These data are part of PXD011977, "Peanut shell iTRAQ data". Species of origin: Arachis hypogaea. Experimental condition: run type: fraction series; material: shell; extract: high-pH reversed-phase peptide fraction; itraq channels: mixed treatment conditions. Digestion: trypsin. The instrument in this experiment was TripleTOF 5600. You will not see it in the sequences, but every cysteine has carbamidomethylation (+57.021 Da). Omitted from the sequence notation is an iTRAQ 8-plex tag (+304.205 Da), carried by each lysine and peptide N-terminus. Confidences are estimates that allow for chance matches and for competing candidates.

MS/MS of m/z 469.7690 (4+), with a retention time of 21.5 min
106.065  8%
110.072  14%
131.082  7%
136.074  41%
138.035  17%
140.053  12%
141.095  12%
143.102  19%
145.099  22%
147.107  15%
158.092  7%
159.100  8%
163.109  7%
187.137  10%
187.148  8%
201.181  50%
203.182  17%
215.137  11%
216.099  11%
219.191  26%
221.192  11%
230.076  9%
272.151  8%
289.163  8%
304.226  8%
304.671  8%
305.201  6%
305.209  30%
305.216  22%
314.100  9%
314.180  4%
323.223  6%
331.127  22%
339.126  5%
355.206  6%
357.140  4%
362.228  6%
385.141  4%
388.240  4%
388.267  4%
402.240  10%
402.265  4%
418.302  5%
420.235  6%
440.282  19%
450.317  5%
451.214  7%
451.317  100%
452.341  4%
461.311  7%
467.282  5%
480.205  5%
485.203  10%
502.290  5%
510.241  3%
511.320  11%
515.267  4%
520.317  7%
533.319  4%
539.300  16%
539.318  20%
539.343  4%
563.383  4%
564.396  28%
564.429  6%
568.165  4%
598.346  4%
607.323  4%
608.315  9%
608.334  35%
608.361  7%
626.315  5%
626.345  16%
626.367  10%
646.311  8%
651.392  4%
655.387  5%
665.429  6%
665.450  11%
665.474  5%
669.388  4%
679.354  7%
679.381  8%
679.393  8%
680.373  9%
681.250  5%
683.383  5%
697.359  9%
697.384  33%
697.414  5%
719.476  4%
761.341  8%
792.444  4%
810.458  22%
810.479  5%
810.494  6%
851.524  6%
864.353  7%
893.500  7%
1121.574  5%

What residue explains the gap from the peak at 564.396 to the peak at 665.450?
The step is 101.054; threonine (T) has residue mass 101.048 and matches it.

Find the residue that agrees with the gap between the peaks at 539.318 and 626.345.
The gap amounts to 87.027; the matching residue is serine (S) at residue mass 87.032.

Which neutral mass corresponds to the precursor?
Computed: 1875.047 Da. Method: (m/z − 1.00728) × 4.

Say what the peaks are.
y1 +K 451.317
y2 +I 564.396
y3 +T 665.450
y5 +DA 851.524
y10++ 669.388
b2 +YA 539.318
b3 +S 626.345
b4 +A 697.384
b5 +L 810.458
b3-H2O 608.334
b4-H2O 679.381
b5-H2O 792.444
b6-H2O 893.500
a1 440.282
a2 511.320
a3 598.346
internal TND 331.127
Imm-Y 136.074

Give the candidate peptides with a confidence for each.
YASALTNDATIK
Assignment confidence: 99%